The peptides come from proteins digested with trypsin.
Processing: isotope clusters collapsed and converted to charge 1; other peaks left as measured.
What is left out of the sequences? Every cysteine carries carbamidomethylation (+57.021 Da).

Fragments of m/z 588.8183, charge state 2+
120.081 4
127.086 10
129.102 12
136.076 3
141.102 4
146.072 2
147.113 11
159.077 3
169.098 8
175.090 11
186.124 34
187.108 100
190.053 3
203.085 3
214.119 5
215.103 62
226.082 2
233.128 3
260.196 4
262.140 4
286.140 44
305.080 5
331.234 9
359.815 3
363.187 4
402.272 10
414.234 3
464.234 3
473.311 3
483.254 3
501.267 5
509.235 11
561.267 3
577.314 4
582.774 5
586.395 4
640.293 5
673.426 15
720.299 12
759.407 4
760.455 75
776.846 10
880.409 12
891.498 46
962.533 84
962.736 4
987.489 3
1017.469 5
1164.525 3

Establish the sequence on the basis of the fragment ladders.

The precursor at m/z 588.8183, charge 2+, has a neutral mass of 1175.622 Da.

Reading the y ions from the C-terminus, with water plus a proton (19.018) as the start:
y1 147.113: +128.095 = K
y2 260.196: +113.083 = L/I
y3 331.234: +71.038 = A
y4 402.272: +71.038 = A
y5 473.311: +71.039 = A
y6 586.395: +113.084 = L/I
y7 673.426: +87.031 = S
y8 760.455: +87.029 = S
y9 891.498: +131.043 = M
y10 962.533: +71.035 = A
MH+ minus the last y ion: 214.10 = possibly D + V (order not shown)

b ladder, read from the N-terminal end, beginning with a proton (1.007):
b2 215.103: +214.096 = possibly D + V (order not shown)
b3 286.140: +71.037 = A

What the steps support is [214.096]AMSSLAAALK; they leave the rest open. Mass does not tell L from I, so L stands for either.

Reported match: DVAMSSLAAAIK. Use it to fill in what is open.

214.096 = DV (calculated 214.095)
Calculated mass 1175.622 Da; observed 1175.622 Da.

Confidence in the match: 0.99
Fragment annotation:
* 147.113 = y(1)
* 260.196 = y(2)
* 331.234 = y(3)
* 402.272 = y(4)
* 473.311 = y(5)
* 586.395 = y(6)
* 673.426 = y(7)
* 760.455 = y(8)
* 891.498 = y(9)
* 962.533 = y(10)
* 215.103 = b(2)
* 286.140 = b(3)
* 129.102 = y(1)-H2O
* 187.108 = a(2)
* 175.090 = internal AM-CO
* 203.085 = internal AM
* 214.119 = internal AAA